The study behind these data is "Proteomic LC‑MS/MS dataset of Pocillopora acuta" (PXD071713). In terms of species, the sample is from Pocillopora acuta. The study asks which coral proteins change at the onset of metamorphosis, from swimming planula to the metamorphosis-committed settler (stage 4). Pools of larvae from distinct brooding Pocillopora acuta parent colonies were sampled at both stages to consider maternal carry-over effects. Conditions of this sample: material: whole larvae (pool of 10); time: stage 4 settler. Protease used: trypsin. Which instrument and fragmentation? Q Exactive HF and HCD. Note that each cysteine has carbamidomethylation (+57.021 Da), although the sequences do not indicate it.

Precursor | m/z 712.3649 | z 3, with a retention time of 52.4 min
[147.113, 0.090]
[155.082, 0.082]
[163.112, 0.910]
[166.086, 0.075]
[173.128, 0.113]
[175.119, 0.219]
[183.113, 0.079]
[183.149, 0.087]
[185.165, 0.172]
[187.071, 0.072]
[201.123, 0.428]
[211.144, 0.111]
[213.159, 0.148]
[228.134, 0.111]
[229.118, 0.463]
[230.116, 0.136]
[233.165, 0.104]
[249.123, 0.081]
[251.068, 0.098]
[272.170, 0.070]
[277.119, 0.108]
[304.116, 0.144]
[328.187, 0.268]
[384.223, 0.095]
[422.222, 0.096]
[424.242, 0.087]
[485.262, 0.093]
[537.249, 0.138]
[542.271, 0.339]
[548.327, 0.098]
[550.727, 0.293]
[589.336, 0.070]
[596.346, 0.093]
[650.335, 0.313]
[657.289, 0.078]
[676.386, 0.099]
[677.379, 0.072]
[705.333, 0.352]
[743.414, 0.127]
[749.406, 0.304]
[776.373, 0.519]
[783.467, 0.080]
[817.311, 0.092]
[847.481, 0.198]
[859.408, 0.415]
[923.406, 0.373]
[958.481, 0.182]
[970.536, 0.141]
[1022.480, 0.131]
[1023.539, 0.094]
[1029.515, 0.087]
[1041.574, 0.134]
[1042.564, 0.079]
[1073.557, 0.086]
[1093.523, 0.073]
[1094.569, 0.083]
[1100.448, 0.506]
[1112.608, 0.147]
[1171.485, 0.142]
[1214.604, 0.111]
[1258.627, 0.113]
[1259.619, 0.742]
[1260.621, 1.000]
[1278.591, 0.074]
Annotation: 147.113 (y1), 422.222 (y4), 537.249 (y5), 650.335 (y6), 749.406 (y7), 1073.557 (y10-H2O)
Top candidate: DGLGGILAFEADNLVIDSTSK
Assignment confidence: 0.90
Modifications: none | Theoretical neutral mass: 2134.0794 Da | Precursor error: -3.0 ppm | Bonds covered: 5 of 20 | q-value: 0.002 | Measured neutral mass: 2134.073 Da | Residues whose order the peaks leave open: D1-L14, S18-S20
Probable co-eluting peptide: GPSGIALFLGGAAVM[+15.9949]AYGFYR [z=3] - 155.082 (b2), 175.119 (y1), 542.271 (y4), 705.333 (y5), 776.373 (y6), 923.406 (y7), 970.536 (b11), 1022.480 (y8), 1041.574 (b12), 1112.608 (b13), 1278.591 (y12)